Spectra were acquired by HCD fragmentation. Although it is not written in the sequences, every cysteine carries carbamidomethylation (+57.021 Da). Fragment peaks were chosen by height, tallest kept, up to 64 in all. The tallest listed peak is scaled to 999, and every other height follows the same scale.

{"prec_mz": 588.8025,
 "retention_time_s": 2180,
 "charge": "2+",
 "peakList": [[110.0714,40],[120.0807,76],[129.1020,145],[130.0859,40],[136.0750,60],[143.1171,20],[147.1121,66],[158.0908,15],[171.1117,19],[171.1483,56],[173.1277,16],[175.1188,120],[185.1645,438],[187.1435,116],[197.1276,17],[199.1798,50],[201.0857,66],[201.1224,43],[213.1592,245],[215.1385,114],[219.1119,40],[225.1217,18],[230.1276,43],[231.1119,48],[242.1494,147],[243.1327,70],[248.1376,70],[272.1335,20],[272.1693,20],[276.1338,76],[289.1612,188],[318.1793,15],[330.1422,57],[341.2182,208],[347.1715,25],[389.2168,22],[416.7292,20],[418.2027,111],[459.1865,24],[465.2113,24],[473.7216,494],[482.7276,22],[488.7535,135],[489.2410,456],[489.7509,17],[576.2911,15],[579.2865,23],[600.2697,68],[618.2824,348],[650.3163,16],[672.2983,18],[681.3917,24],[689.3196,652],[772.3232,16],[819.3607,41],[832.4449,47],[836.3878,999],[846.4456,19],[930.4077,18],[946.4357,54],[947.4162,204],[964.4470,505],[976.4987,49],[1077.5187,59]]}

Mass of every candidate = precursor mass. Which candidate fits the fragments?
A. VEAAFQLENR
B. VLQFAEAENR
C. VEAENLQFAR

Result: B, VLQFAEAENR.

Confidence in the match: 99%
Fragment ions: 120.0807 [imm. F]; 158.0908 [y(1)-NH3]; 175.1188 [y(1)]; 185.1645 [a(2)]; 201.0857 [internal-AE]; 213.1592 [b(2)]; 219.1119 [internal-FA]; 242.1494 [internal-LQ]; 248.1376 [internal-QF-CO]; 272.1335 [y(2)-NH3]; 276.1338 [internal-QF]; 289.1612 [y(2)]; 341.2182 [b(3)]; 347.1715 [internal-QFA]; 389.2168 [internal-LQF]; 418.2027 [y(3)]; 473.7216 [y(8)-H2O^2]; 482.7276 [y(8)^2]; 489.2410 [y(4)]; 600.2697 [y(5)-H2O]; 618.2824 [y(5)]; 672.2983 [y(6)-NH3]; 689.3196 [y(6)]; 819.3607 [y(7)-NH3]; 836.3878 [y(7)]; 946.4357 [y(8)-H2O]; 947.4162 [y(8)-NH3]; 964.4470 [y(8)]